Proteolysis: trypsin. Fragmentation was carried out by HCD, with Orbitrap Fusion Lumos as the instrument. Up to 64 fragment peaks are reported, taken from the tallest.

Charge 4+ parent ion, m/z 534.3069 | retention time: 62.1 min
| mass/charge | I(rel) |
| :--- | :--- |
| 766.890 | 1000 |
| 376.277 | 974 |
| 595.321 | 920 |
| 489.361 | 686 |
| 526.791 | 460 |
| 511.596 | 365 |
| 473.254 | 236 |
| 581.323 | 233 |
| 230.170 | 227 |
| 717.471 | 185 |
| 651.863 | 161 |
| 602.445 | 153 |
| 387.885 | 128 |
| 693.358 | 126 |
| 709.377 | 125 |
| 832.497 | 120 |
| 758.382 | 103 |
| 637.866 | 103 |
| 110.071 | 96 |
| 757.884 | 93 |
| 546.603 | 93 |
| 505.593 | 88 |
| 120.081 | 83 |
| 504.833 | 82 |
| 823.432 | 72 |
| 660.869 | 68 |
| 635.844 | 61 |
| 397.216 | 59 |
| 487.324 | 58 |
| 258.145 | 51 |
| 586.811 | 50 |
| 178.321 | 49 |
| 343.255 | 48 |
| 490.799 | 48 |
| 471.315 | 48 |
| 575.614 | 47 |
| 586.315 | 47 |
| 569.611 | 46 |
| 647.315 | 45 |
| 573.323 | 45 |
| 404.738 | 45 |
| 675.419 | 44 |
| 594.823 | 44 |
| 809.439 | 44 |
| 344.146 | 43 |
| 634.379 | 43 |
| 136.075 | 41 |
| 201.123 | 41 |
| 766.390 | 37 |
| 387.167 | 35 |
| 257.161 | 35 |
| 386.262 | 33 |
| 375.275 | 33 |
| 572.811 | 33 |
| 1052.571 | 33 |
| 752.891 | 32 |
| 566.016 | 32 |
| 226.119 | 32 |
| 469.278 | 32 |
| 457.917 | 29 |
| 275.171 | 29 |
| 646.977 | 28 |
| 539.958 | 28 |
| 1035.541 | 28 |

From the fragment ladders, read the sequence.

The precursor appears at m/z 534.3069 with charge 4+; its neutral mass is 2133.198 Da.

Start at 19.018 (water plus a proton) and follow the y series from the C-terminus:
y1 376.277: +357.259 = K(+229.16)
y2 489.361: +113.084 = L/I
y3 602.445: +113.084 = L/I
y4 717.471: +115.026 = D
y5 832.497: +115.026 = a mass that would fit D
MH+ exceeds the last y ion by 1301.71, corresponding to an unread stretch

b ions read from the N-terminal end; the starting point is a proton (1.007):
b1 343.255: +342.248 = L/I with the terminal +229.16
b2 471.315: +128.060 = Q
b3 634.379: +163.064 = Y
b? 1052.571: +418.192 = an unread stretch

b 1052.571 plus y 832.497 differs from the neutral mass plus two protons by 250.15 = maybe H + L/I; order not shown

Putting the steps together: [TMT6plex]-LQY<418.192><250.15><115.026>DLLK[TMT6plex]. This is not a full sequence. Any L could be I.

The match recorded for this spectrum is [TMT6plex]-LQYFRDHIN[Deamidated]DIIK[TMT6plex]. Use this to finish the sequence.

418.192 = FRD (calculated 418.196)
250.15 = HI (calculated 250.143)
115.026 = N[Deamidated] (calculated 115.027)
Peptide mass: 2133.199 Da (calculated).

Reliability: high, 99%
What each peak is: Imm-H at 110.071 | Imm-F at 120.081 | Imm-Y at 136.075 | intact tag at 230.170 | b1 at 343.255 | internal IN[Deamidated]D at 344.146 | y1 at 376.277 | b7+++ at 397.216 | b5++ at 469.278 | b2 at 471.315 | b9+++ at 473.254 | y2 at 489.361 | b10+++ at 511.596 | b6++ at 526.791 | b7-H2O++ at 586.315 | b7-NH3++ at 586.811 | b7++ at 595.321 | y3 at 602.445 | b3 at 634.379 | b8++ at 651.863 | b9++ at 709.377 | y4 at 717.471 | b10-H2O++ at 757.884 | b10-NH3++ at 758.382 | b10++ at 766.890 | b11++ at 823.432 | y5 at 832.497 | b6-NH3 at 1035.541 | b6 at 1052.571